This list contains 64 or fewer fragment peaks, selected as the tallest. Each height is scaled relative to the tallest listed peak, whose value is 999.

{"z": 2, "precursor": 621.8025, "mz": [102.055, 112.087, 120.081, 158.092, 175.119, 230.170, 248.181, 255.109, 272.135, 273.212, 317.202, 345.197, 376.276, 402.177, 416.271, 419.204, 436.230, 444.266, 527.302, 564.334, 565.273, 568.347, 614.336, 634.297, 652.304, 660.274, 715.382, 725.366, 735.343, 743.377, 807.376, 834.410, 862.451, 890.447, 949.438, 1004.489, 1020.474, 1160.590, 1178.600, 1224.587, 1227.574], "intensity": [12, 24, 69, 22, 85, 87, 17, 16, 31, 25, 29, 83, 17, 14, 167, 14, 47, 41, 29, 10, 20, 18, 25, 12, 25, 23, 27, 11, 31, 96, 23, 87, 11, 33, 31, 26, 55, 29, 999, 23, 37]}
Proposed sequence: (+229.16)-DVM(+15.99)SEFNR (high, 99%)
Mods: a TMT 6/10/11-plex tag on the N-terminus and oxidation on M3; Molecular formula: C49[13C]4H84N13[15N]O18S; Calculated mass: 1241.5913 Da; Matched intensity: 45%; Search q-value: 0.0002; Residues whose order the peaks leave open: F6-N7
Peak identities: {"a2": 416.271, "b5-CH4SO": 743.377, "y7-CH4SO": 834.410, "whole tag": 230.170, "y1": 175.119, "b1": 345.197, "immonium F": 120.081, "y3": 436.230, "b2": 444.266, "b6-CH4SO": 890.447, "y2-NH3": 272.135, "y6-CH4SO": 735.343, "a1": 317.202, "b3-CH4SO": 527.302, "b7-CH4SO": 1004.489, "b4-CH4SO": 614.336, "y5": 652.304, "immonium R-NH3": 112.087, "b5": 807.376, "y1-NH3": 158.092, "y4": 565.273, "y3-NH3": 419.204, "immonium E": 102.055, "y5-H2O": 634.297}

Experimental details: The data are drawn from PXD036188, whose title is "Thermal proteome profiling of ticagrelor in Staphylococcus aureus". The sample was obtained from Staphylococcus aureus. Cells or lysate treated with ticagrelor doses, heated across a temperature range; soluble protein collected, processed by modified SP3, trypsin-digested, TMT-labelled, analysed by shotgun LC-MS/MS on a Q Exactive Orbitrap. The sample: tmt mix: ticagrelor doses and temperatures (2D thermal proteome profiling). Protein cleavage by trypsin. The peptides were measured on Q Exactive.